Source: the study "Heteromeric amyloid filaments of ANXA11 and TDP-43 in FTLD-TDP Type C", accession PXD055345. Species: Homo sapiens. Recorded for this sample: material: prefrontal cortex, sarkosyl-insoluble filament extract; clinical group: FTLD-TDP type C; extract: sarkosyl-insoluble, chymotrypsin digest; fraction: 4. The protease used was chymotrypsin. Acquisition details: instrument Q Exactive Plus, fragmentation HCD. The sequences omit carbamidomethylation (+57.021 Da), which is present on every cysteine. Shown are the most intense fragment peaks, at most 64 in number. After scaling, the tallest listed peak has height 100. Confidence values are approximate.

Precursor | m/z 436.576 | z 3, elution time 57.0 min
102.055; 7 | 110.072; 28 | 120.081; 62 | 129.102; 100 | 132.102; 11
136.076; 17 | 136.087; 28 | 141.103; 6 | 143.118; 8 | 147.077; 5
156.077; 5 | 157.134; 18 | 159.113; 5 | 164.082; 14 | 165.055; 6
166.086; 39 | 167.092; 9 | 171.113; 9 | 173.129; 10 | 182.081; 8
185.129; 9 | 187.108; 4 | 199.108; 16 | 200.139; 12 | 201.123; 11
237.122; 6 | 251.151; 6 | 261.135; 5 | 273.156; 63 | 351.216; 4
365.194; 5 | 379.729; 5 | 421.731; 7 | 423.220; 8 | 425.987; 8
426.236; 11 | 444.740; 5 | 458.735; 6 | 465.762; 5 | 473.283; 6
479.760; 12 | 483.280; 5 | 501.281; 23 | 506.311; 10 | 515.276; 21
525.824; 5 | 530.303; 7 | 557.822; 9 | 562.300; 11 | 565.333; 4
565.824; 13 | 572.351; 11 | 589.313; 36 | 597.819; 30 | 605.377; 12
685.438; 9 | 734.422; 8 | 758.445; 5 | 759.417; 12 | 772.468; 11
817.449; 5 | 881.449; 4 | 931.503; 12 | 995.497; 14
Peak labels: imm(E) = 102.055; imm(F) = 120.081; a2 = 157.134; y1 = 166.086; b2 = 185.129; b8 2+ = 479.760; y4 = 506.311; b9 2+ = 515.276; y9-CH4SO 2+ = 530.303; y9 2+ = 562.300; y10-CH4SO 2+ = 565.824; y10 2+ = 597.819; y5 = 605.377; y6 = 734.422; y7 = 881.449; y8-CH4SO = 931.503; y8 = 995.497
Rank 1: LAKNM(ox)EVRAIF
Probability: 0.99
Lower-ranked matches: none found
Modified residues: oxidation on M5; Formula: C58H98N16O16S; Calculated mass: 1306.7067 Da; Intensity explained: 33%; Protein: 2',3'-cyclic-nucleotide 3'-phosphodiesterase (CNP, P09543); Location: 384-394; Neutral mass: 1306.706 Da; Order not shown by the fragments: none